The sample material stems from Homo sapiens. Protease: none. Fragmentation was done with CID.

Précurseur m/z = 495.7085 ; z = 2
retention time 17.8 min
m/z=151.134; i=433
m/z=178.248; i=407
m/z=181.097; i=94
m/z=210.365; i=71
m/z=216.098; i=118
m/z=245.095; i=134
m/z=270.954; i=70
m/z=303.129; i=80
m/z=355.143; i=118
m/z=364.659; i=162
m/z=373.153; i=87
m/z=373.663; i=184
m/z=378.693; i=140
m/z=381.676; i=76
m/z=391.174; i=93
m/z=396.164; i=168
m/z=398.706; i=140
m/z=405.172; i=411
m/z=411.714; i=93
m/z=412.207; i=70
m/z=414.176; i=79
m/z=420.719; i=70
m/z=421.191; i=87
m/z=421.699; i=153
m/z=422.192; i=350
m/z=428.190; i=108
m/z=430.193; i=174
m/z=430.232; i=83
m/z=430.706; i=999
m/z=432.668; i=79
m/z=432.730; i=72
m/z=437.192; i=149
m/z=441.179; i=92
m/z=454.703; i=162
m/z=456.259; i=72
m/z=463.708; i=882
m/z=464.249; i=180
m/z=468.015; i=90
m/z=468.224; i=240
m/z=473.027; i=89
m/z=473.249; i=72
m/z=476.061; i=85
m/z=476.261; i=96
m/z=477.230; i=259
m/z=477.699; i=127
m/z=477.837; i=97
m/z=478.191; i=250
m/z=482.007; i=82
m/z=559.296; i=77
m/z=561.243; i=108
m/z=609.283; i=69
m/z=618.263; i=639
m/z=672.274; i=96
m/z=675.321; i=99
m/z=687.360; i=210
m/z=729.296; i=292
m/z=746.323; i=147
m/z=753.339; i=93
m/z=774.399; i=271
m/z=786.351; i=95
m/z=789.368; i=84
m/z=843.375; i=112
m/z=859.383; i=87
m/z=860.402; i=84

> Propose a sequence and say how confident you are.
1) M[Oxidation]PQGGGQHY | 99%

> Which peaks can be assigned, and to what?
561.243 -> y5; 618.263 -> y6; 746.323 -> y7; 373.663 -> y7++; 843.375 -> y8; 422.192 -> y8++; 245.095 -> b2; 373.153 -> b3; 672.274 -> b7; 405.172 -> b8++; 729.296 -> y7-NH3; 181.097 -> b2-CH4SO; 355.143 -> b3-H2O; 396.164 -> b8-H2O++; 463.708 -> p-CH4SO++